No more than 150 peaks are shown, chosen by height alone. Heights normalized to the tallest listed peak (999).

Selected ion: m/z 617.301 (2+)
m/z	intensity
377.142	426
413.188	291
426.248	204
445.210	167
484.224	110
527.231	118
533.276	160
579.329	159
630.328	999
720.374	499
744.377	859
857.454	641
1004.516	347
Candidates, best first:
#1 DNFLNPWEAK [99%]
Mods: none
Measured neutral mass: 1232.587 Da
Order taken from the database: D1-N2, W7-K10
Fragment ions:
630.328: y5
744.377: y6
857.454: y7
377.142: b3
1004.516: y8
533.276: y4
484.224: PWEA internal

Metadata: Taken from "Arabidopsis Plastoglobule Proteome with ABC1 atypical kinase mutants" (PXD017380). organism=Arabidopsis thaliana. The sample: strain: Col-0; time: 2.5 weeks growth; medium: soil, 16 hour photoperiod. The proteins were cleaved with trypsin. Spectrometer: Q Exactive.